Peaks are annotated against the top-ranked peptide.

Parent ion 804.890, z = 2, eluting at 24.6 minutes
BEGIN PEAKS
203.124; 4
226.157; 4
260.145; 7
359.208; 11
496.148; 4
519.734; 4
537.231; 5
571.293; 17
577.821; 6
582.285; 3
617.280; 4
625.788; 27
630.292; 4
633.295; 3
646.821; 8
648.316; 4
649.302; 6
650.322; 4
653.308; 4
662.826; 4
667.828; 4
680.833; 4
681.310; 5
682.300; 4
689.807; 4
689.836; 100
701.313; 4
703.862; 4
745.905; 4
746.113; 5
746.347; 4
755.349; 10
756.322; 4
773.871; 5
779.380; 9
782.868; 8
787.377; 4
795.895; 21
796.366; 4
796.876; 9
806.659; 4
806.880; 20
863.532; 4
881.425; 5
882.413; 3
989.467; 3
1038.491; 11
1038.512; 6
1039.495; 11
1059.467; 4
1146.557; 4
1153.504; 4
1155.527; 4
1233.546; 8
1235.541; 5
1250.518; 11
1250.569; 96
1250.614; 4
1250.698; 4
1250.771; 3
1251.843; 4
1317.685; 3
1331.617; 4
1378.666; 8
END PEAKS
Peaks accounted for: 650.322 = y5+; 779.380 = y6+ +E; 1038.491 = y9+ +GTT; 1153.504 = y10+ +D; 1250.569 = y11+ +P; 625.788 = y11++; 1378.666 = y12+ +K; 689.836 = y12++; 755.349 = y13++ +M; 359.208 = b3+ +VMK; 571.293 = b5+ +PD; 633.295 = y5-NH3+; 1233.546 = y11-NH3+; 617.280 = y11-NH3++; 680.833 = y12-H2O++; 681.310 = y12-NH3++; 746.347 = y13-H2O++; 203.124 = a2+; 795.895 = p-H2O++; 796.366 = p-NH3++; 226.157 = internal KP; 260.145 = internal MK; 1039.495 = y9+ isotope
Proposed peptide: VMKPDGTTEC[+57.0215]LTTR
Probability: 99%
Formula: C65H113N19O24S2
Intensity explained: 64%
Cleavages seen: 7 of 13

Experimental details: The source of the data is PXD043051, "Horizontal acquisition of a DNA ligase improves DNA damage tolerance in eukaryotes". Species: Adineta vaga. Sample conditions: material: whole animal soluble protein extract. Peptides were produced with trypsin as the protease. Instrument | timsTOF Pro.